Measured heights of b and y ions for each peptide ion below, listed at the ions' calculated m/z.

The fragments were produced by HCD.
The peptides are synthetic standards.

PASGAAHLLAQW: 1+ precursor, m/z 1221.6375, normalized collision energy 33
-----
(169.097 3) b2;
(205.097 1) y1;
(256.129 4) b3;
(313.151 6) b4;
(333.156 2) y2;
(384.188 16) b5;
(455.225 33) b6;
(517.277 1) y4;
(592.284 100) b7;
(630.361 1) y5;
(705.368 78) b8;
(767.420 7) y6;
(818.452 38) b9;
(838.457 1) y7;
(889.489 25) b10;
(966.516 1) y9;
(1017.548 11) b11;
(1053.548 1) y10;
(1124.585 1) y11
-----

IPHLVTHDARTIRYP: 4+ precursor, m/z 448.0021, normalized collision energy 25
-----
(116.071 2) y1;
(211.144 6) b2;
(274.663 1) y4++;
(279.134 1) y2;
(331.205 1) b6++;
(348.203 4) b3;
(376.868 5) y9+++;
(380.881 1) b10+++;
(399.735 1) b7++;
(403.238 1) y6++;
(410.551 4) y10+++;
(435.235 1) y3;
(438.756 55) y7++;
(443.574 2) y11+++;
(457.248 2) b8++;
(461.287 1) b4;
(481.269 8) y12+++;
(496.270 12) y8++;
(526.955 67) y13+++;
(548.319 1) y4;
(559.306 100) y14+++;
(564.799 7) y9++;
(615.323 10) y10++;
(649.367 1) y5;
(664.857 14) y11++;
(721.399 21) y12++;
(789.929 2) y13++
-----

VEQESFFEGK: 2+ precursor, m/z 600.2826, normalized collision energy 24
-----
(147.113 14) y1;
(204.134 25) y2;
(229.118 100) b2;
(333.177 19) y3;
(357.177 27) b3;
(357.676 4) y6++;
(480.245 29) y4;
(486.219 74) b4;
(486.227 74) y8++;
(550.748 14) y9++;
(627.314 16) y5;
(714.346 50) y6;
(843.388 59) y7;
(971.447 92) y8;
(1100.490 17) y9
-----

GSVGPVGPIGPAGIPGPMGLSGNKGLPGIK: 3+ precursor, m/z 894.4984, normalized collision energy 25
-----
(147.113 4) y1;
(244.129 1) b3;
(301.151 8) b4;
(398.203 3) b5;
(414.271 29) y4;
(442.272 1) y9++;
(485.788 2) y10++;
(497.272 10) b6;
(542.330 1) y11++;
(554.293 13) b7;
(570.840 4) y12++;
(584.377 5) y6;
(651.346 1) b8;
(684.887 9) y14++;
(712.472 1) y7;
(713.398 3) y15++;
(761.924 100) y16++;
(764.430 11) b9;
(818.466 3) y17++;
(821.452 6) b10;
(846.977 5) y18++;
(882.495 2) y19++;
(883.536 6) y9;
(918.504 1) b11;
(931.022 29) y20++;
(959.533 45) y21++;
(970.568 9) y10;
(989.541 2) b12;
(1016.075 3) y22++;
(1046.563 5) b13;
(1064.601 53) y23++;
(1083.652 2) y11;
(1093.112 49) y24++;
(1140.674 7) y12;
(1142.646 9) y25++;
(1159.647 14) b14;
(1191.172 11) y26++;
(1219.683 6) y27++;
(1368.767 4) y14;
(1425.788 3) y15;
(1522.841 37) y16
-----

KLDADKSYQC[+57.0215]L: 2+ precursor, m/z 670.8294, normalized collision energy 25
-----
(132.102 1) y1;
(242.186 20) b2;
(292.133 100) y2;
(357.213 23) b3;
(420.191 15) y3;
(428.250 8) b4;
(525.267 12) b9++;
(543.277 24) b5;
(583.254 6) y4;
(605.282 67) b10++;
(606.782 2) y10++;
(758.404 6) b7;
(798.381 15) y6;
(913.408 12) y7;
(921.468 19) b8;
(984.445 23) y8;
(1049.526 49) b9;
(1099.472 54) y9;
(1212.557 29) y10
-----

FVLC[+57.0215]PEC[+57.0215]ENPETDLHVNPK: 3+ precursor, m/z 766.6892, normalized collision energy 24
-----
(147.113 3) y1;
(244.166 6) y2;
(247.144 27) b2;
(354.214 3) y6++;
(358.208 5) y3;
(360.228 11) b3;
(457.277 2) y4;
(520.259 9) b4;
(575.299 5) y10++;
(594.336 3) y5;
(617.312 2) b5;
(632.320 3) y11++;
(707.420 3) y6;
(746.354 2) b6;
(776.857 4) y13++;
(822.447 2) y7;
(841.378 1) y14++;
(889.904 100) y15++;
(923.495 5) y8;
(969.920 29) y16++;
(970.930 17) b16++;
(1026.462 16) y17++;
(1027.951 3) b17++;
(1052.537 2) y9;
(1149.470 1) b9;
(1149.590 9) y10;
(1263.633 2) y11;
(1392.675 1) y12;
(1778.801 2) y15
-----

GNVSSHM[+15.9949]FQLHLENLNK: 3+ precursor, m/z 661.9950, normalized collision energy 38
-----
(147.113 26) y1;
(172.072 100) b2;
(261.156 34) y2;
(271.140 14) b3;
(358.172 6) b4;
(374.240 6) y3;
(434.238 6) y7++;
(488.283 8) y4;
(559.258 2) b10++;
(617.325 12) y5;
(627.788 8) b11++;
(684.330 3) b12++;
(730.409 18) y6;
(748.851 3) b13++;
(857.422 2) y14++;
(867.468 15) y7;
(980.552 5) y8;
(1004.425 7) b9;
(1117.510 6) b10;
(1255.679 2) y10
-----

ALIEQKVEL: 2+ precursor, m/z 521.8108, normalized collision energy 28
-----
(132.102 25) y1;
(185.128 88) b2;
(261.145 7) y2;
(298.213 20) b3;
(342.208 2) b6++;
(360.213 2) y3;
(373.208 2) y6++;
(391.742 1) b7++;
(427.255 7) b4;
(429.750 47) y7++;
(456.263 3) b8++;
(486.292 7) y8++;
(488.308 23) y4;
(555.314 7) b5;
(616.366 51) y5;
(683.409 8) b6;
(745.409 100) y6;
(782.477 31) b7;
(858.493 93) y7;
(911.520 26) b8;
(971.577 2) y8
-----

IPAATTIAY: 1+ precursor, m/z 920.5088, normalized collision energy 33
-----
(182.081 3) y1;
(211.144 32) b2;
(253.118 11) y2;
(282.181 37) b3;
(353.218 58) b4;
(366.202 4) y3;
(454.266 38) b5;
(467.250 2) y4;
(555.314 100) b6;
(568.298 2) y5;
(668.398 27) b7;
(739.435 15) b8;
(807.425 10) y8
-----

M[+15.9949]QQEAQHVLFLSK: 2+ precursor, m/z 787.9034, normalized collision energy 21
-----
(147.113 22) y1;
(234.145 100) y2;
(276.101 76) b2;
(347.229 87) y3;
(404.160 43) b3;
(494.297 85) y4;
(533.202 50) b4;
(541.258 12) b9++;
(604.240 25) b5;
(607.381 67) y5;
(614.793 40) b10++;
(650.356 35) y11++;
(671.335 36) b11++;
(706.450 22) y6;
(714.386 9) y12++;
(714.851 41) b12++;
(732.298 27) b6;
(843.509 46) y7;
(869.357 28) b7;
(968.425 64) b8;
(971.567 41) y8;
(1042.604 61) y9;
(1081.510 82) b9;
(1171.647 56) y10;
(1228.578 66) b10;
(1299.706 71) y11;
(1341.662 79) b11;
(1427.764 9) y12;
(1428.694 19) b12
-----

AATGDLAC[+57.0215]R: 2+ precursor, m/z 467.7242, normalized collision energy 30
-----
(143.081 33) b2;
(175.119 9) y1;
(244.129 10) b3;
(260.139 1) y4++;
(301.151 1) b4;
(335.150 16) y2;
(346.163 1) y6++;
(396.687 15) y7++;
(406.187 60) y3;
(416.178 2) b5;
(432.206 2) y8++;
(519.271 62) y4;
(529.262 1) b6;
(634.298 52) y5;
(691.319 100) y6;
(792.367 88) y7;
(863.404 6) y8
-----

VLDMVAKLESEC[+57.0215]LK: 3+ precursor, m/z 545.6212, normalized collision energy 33
-----
(147.113 21) y1;
(213.160 41) b2;
(260.197 10) y2;
(328.187 22) b3;
(420.228 16) y3;
(459.227 6) b4;
(503.766 21) y8++;
(539.284 32) y9++;
(549.270 6) y4;
(558.296 1) b5;
(588.818 26) y10++;
(636.302 28) y5;
(654.339 33) y11++;
(711.852 100) y12++;
(757.428 1) b7;
(765.345 36) y6;
(768.394 36) y13++;
(878.429 59) y7;
(1006.524 27) y8;
(1077.561 36) y9;
(1176.629 7) y10
-----

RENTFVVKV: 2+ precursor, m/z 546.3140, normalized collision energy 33
-----
(118.086 1) y1;
(246.181 48) y2;
(251.124 1) b4++;
(286.151 1) b2;
(324.659 5) b5++;
(345.250 8) y3;
(374.193 3) b6++;
(400.194 1) b3;
(423.727 1) b7++;
(444.318 1) y4;
(487.775 1) b8++;
(501.242 15) b4;
(648.310 41) b5;
(747.378 94) b6;
(846.447 100) b7;
(974.542 3) b8
-----

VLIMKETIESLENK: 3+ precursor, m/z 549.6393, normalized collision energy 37
-----
(147.113 42) y1;
(213.160 85) b2;
(261.156 100) y2;
(326.244 14) b3;
(390.198 31) y3;
(503.282 31) y4;
(590.314 85) y5;
(595.817 40) y10++;
(661.337 24) y11++;
(719.357 64) y6;
(815.470 16) b7;
(832.441 25) y7;
(933.489 60) y8;
(1062.531 65) y9;
(1190.626 27) y10
-----